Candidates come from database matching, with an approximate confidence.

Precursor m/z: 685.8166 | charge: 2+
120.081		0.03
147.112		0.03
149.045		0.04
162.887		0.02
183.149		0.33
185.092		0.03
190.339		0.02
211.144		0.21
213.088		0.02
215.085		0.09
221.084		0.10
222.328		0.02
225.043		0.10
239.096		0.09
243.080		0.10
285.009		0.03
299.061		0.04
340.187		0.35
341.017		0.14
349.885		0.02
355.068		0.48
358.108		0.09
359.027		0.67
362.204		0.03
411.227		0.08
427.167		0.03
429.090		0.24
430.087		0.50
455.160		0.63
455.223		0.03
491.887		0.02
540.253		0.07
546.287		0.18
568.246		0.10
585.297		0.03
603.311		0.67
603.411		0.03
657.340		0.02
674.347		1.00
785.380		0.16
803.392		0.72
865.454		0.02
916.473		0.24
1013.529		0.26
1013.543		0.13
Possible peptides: {"C[Pyro-carbamidomethyl]VDPLEAGPSGSAK": "75%"}
Measured neutral mass: 1369.619 Da
What each peak is: 147.112 is y1, 183.149 is PL-28 internal, 185.092 is PS internal, 211.144 is PL internal, 213.088 is DP internal, 215.085 is a2, 243.080 is b2, 340.187 is PLE internal, 358.108 is b3, 362.204 is y4, 411.227 is PLEA internal, 427.167 is a4, 455.160 is b4, 540.253 is a5, 546.287 is y6, 568.246 is b5, 585.297 is y7-18, 603.311 is y7, 674.347 is y8, 785.380 is y9-18, 803.392 is y9, 916.473 is y10, 1013.529 is y11

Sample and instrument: The study's record names Spodoptera frugiperda and Trichoplusia ni. Sample conditions: strain: High Five; material: cells; extract: tryptic peptides, high pH reversed-phase prefractionated; method: MaxQuant Andromeda peak list, HCD FTMS. enzyme=trypsin. Charge deconvolution was applied to those fragments whose charge was readable.